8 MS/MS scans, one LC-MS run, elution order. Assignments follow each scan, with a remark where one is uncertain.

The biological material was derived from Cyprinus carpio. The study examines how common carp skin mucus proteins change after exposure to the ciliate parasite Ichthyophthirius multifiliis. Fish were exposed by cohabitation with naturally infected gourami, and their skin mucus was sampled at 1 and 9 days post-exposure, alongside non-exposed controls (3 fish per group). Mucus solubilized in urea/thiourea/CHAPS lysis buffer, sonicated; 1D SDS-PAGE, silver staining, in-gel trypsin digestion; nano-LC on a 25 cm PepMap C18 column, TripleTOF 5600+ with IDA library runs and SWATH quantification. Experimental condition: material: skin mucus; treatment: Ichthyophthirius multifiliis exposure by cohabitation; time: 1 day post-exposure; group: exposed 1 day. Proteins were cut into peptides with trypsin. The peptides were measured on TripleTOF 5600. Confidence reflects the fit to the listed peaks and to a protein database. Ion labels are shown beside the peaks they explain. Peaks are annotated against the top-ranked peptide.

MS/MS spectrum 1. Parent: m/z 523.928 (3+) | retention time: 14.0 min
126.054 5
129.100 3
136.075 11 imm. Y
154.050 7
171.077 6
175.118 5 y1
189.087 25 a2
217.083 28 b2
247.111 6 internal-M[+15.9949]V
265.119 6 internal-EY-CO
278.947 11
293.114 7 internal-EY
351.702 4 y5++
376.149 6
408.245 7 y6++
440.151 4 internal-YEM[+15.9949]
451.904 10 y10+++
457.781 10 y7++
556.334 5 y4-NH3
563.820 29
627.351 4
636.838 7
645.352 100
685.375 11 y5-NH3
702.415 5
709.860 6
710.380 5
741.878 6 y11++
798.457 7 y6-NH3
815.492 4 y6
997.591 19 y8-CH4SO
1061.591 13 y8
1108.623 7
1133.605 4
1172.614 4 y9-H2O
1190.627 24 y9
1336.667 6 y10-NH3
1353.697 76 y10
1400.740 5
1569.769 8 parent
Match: SEYEM[+15.9949]VIEKNRR (0.99)
Explained intensity: 59%; Backbone bonds with an ion: 8 of 11; Observed mass: 1568.762 Da; Order not shown by the fragments: E8-R11

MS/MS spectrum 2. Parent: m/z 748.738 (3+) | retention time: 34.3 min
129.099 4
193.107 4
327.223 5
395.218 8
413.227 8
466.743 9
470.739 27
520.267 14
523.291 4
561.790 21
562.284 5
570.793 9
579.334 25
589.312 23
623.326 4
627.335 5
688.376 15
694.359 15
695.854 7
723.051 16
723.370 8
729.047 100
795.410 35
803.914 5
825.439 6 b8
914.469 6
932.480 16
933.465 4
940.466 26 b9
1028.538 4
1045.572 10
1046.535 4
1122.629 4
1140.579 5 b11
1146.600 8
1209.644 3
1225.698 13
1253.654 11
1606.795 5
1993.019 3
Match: AEEITIPADVTPERVPTHIR (0.60)
Observed mass: 2243.192 Da

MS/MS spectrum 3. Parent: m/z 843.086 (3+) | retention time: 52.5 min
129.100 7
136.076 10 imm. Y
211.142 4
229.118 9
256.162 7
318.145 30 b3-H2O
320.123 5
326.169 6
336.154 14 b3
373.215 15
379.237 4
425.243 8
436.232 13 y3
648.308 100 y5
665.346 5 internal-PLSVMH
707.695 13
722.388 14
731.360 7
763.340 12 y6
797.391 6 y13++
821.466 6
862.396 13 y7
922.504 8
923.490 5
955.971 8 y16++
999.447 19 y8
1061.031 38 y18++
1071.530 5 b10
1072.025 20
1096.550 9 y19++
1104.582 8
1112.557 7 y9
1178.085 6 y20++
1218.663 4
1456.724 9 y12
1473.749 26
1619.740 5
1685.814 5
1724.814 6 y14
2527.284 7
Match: ATYAPLSVMHSEKLHVDPDNFR (0.99)
Explained intensity: 61%; Backbone bonds with an ion: 13 of 21; Observed mass: 2526.236 Da; Order not shown by the fragments: A1-T2, P5-L6, S7-V8, S11-K13, P18-D19, N20-R22

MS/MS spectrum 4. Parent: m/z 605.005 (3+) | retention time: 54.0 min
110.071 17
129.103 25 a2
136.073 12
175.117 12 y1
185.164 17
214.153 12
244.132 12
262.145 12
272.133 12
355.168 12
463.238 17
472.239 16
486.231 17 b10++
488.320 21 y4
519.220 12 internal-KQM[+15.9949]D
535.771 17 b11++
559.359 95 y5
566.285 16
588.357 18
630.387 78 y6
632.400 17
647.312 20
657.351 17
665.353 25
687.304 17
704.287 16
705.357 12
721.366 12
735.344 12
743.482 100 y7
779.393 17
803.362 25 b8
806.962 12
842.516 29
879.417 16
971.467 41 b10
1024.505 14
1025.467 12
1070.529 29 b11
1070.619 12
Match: VGGAKQM[+15.9949]DPAVIAAIISR (0.90)
Explained intensity: 52%; Backbone bonds with an ion: 7 of 17; Observed mass: 1811.993 Da; Order not shown by the fragments: V1-D8, P9-A10, I15-S17

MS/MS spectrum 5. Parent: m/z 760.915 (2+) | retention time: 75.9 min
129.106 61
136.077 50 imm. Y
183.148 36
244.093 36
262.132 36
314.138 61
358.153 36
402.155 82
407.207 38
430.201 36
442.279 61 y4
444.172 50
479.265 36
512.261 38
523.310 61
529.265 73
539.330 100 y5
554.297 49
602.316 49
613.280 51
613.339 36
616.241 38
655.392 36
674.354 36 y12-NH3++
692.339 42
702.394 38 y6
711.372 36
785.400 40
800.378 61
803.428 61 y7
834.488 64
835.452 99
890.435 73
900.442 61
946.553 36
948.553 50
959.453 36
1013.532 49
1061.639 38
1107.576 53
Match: RLSTIM[+15.9949]TYPPAVR (0.90)
Explained intensity: 17%; Backbone bonds with an ion: 4 of 12; Observed mass: 1519.815 Da; Order not shown by the fragments: R1-M6, P10-R13

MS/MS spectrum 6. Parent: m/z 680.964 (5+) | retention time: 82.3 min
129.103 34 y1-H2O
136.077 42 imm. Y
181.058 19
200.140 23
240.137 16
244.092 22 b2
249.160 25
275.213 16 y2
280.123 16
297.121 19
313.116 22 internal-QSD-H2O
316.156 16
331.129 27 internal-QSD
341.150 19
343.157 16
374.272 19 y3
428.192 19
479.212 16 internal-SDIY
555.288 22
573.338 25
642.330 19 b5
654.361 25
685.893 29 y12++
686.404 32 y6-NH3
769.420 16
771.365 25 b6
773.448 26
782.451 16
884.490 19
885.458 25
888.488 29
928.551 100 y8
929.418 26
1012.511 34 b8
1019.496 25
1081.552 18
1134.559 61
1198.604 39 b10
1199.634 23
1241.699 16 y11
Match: DQLEREIQSVQSDIYLLEGQKPQDTIVKK (0.90)
Explained intensity: 47%; Backbone bonds with an ion: 10 of 28; Observed mass: 3399.784 Da; Order not shown by the fragments: D1-Q2, L3-R5, I7-Q8, S9-V10, Q11-L17, G19-K21, P22-I26

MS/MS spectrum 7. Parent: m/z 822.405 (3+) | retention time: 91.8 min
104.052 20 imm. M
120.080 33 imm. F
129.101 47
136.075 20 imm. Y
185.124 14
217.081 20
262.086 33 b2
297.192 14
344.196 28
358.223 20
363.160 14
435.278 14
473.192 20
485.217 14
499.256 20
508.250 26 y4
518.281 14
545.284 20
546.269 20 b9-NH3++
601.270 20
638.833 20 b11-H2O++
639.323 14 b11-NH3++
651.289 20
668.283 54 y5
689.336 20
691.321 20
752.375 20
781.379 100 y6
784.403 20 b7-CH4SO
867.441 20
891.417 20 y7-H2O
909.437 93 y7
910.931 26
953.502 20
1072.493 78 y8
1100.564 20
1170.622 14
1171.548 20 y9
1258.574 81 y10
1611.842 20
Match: NM[+15.9949]VDKFPLFVSVYQIC[+57.0215]FEGR (0.90)
Explained intensity: 58%; Backbone bonds with an ion: 8 of 19; Observed mass: 2464.193 Da; Order not shown by the fragments: N1-M2, V3-V10, F17-R20

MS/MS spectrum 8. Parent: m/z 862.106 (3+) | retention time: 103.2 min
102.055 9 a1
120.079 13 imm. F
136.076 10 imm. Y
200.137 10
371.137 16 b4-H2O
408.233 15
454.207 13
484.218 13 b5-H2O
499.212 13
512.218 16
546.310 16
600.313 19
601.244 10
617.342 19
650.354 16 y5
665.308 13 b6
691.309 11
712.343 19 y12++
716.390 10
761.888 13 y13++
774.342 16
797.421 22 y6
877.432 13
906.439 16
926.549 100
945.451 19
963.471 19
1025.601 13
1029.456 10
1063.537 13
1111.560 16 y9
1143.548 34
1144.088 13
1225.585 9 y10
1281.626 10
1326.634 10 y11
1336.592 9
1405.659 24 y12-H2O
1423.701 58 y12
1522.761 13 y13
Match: EGMALYLKGVVPTNADQFEINFK (0.90)
Explained intensity: 38%; Backbone bonds with an ion: 8 of 22; Protein: Uncharacterized protein lgals4 isoform X3 (lgals4, A0A9R0BDJ3); Observed mass: 2583.296 Da; Order not shown by the fragments: E1-Y6, L7-V10, A15-Q17, E19-K23